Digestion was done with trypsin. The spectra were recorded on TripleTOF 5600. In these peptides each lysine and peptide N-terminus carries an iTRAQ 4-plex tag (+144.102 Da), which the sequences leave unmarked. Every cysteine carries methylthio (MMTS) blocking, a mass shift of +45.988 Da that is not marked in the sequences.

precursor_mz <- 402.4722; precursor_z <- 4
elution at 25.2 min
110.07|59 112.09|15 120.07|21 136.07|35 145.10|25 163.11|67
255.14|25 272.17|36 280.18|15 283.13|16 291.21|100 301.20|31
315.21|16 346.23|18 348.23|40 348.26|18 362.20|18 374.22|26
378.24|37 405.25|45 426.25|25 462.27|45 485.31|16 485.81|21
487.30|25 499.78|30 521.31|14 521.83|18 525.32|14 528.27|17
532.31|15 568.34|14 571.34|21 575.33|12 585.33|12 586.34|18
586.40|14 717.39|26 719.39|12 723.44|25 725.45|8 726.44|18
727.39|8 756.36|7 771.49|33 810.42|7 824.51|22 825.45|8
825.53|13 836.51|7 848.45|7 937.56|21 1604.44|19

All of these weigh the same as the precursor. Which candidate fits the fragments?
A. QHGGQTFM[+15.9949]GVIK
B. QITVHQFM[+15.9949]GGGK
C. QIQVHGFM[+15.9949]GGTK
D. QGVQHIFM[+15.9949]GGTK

Answer: B

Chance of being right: 99%
Annotated peaks:
291.21,y1
462.27,y4
405.25,y3
348.23,y2
499.78,b7²⁺
426.25,b6²⁺
487.30,b3
723.44,b5